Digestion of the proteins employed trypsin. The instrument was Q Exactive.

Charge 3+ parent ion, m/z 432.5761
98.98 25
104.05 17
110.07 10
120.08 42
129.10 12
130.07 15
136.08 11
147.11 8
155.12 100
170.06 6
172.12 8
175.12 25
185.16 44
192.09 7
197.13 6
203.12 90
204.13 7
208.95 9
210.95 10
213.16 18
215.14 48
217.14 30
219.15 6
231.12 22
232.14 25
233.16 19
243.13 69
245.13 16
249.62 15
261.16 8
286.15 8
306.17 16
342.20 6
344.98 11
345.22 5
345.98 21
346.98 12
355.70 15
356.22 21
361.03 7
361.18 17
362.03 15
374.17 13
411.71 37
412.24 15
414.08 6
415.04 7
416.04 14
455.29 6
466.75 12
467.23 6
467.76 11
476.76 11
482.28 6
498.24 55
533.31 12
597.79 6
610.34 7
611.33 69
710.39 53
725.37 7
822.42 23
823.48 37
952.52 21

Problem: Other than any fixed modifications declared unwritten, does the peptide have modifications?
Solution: Modifications to report: none.

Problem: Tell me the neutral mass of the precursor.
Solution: The m/z less the proton mass (1.00728), all multiplied by 3, is 1294.706 Da.

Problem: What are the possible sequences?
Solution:
#1 VMLEIVIHEGR | 99%

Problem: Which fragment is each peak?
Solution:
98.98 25 none
104.05 17 Imm-M
110.07 10 Imm-H
120.08 42 none
129.10 12 none
130.07 15 none
136.08 11 none
147.11 8 none
155.12 100 none
170.06 6 none
172.12 8 none
175.12 25 y_1
185.16 44 internal IV-CO
192.09 7 none
197.13 6 none
203.12 90 a_2
204.13 7 none
208.95 9 none
210.95 10 none
213.16 18 internal IV
215.14 48 internal LE-CO
217.14 30 internal ML-CO
219.15 6 none
231.12 22 b_2
232.14 25 y_2
233.16 19 none
243.13 69 internal LE
245.13 16 internal ML
249.62 15 y_4 2+
261.16 8 none
286.15 8 none
306.17 16 y_5 2+
342.20 6 internal EIV
344.98 11 none
345.22 5 none
345.98 21 none
346.98 12 none
355.70 15 y_6 2+
356.22 21 internal LEI
361.03 7 none
361.18 17 y_3
362.03 15 none
374.17 13 internal MLE
411.71 37 none
412.24 15 y_7 2+
414.08 6 none
415.04 7 none
416.04 14 none
455.29 6 internal LEIV
466.75 12 none
467.23 6 none
467.76 11 y_8-H2O 2+
476.76 11 y_8 2+
482.28 6 none
498.24 55 y_4
533.31 12 y_9 2+
597.79 6 none
610.34 7 none
611.33 69 y_5
710.39 53 y_6
725.37 7 none
822.42 23 none
823.48 37 y_7
952.52 21 y_8